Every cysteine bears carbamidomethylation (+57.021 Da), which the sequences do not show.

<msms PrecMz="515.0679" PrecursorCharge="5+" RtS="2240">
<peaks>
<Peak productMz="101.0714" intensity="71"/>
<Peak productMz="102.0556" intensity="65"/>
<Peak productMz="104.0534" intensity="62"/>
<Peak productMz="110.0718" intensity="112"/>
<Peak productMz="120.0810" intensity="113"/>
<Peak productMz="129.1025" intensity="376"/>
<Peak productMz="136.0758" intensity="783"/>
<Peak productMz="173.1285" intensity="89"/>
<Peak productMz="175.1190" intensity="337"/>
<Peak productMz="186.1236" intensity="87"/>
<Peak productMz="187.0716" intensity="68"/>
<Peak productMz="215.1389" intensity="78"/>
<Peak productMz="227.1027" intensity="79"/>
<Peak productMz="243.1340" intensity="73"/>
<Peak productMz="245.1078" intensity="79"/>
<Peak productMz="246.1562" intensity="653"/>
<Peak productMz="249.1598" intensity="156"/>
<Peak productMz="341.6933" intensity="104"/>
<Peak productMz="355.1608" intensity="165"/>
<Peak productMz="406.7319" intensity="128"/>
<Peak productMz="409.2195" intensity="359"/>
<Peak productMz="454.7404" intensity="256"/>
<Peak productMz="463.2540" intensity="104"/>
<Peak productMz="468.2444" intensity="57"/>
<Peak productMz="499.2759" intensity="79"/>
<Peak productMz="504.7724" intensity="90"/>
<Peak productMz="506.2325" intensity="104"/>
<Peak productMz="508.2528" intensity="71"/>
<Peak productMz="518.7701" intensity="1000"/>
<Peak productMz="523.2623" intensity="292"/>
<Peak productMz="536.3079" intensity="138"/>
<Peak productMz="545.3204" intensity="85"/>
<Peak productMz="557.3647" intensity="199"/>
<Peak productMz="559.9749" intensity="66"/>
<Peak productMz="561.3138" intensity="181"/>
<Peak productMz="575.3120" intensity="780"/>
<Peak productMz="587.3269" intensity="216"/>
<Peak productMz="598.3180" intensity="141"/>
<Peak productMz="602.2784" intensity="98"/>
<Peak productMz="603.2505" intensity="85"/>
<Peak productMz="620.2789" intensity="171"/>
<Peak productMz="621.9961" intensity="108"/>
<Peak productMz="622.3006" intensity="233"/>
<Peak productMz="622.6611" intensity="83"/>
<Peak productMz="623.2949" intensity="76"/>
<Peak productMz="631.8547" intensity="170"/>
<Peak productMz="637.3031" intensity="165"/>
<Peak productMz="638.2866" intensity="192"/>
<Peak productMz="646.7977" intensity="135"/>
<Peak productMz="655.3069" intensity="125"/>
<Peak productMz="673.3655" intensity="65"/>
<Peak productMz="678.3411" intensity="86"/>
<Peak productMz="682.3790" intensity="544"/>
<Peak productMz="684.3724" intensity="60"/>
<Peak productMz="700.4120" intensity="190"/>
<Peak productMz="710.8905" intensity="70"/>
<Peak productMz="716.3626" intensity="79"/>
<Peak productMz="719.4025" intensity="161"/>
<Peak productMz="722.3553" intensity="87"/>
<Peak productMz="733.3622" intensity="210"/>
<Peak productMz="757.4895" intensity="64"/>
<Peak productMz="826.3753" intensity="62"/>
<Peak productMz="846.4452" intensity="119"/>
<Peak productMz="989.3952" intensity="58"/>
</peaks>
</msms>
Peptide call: RQLFHPEQLITGKEDAANNYAR - very high, 99%
Modifications: none; Molecular formula: C112H175N35O35; Theoretical neutral mass: 2570.2990 Da; Precursor error: +1.6 ppm; Bond coverage: 15 of 21; Precursor neutral mass: 2570.303 Da; Order not fixed by the main ion series: R1-F4, P6-E7, T11-G12, K13-E14
Assigned peaks: [(518.7701, "b8++"), (136.0758, "immonium Y"), (575.3120, "b9++"), (246.1562, "y2"), (682.3790, "b5"), (409.2195, "y3"), (175.1190, "y1"), (523.2623, "y4"), (454.7404, "b7++"), (620.2789, "y5-NH3"), (631.8547, "b10++"), (637.3031, "y5"), (355.1608, "internal PEQ"), (598.3180, "b15+++"), (646.7977, "y12-NH3++"), (655.3069, "y12++"), (120.0810, "immonium F"), (110.0718, "immonium H"), (621.9961, "b16+++"), (506.2325, "y4-NH3"), (341.6933, "b5++"), (186.1236, "internal GK"), (545.3204, "b4"), (227.1027, "internal PE"), (215.1389, "internal IT"), (101.0714, "immonium Q"), (710.8905, "b12++"), (187.0716, "internal DA"), (559.9749, "b14+++"), (102.0556, "immonium E"), (468.2444, "internal PEQL")]

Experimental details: Material from Homo sapiens was analysed. Recorded for this sample: strain: HEK293T; medium: DMEM with 10% fetal calf serum and 2 mM glutamine; method: Q Exactive, HCD, label-free. Tandem mass spectra were obtained by HCD.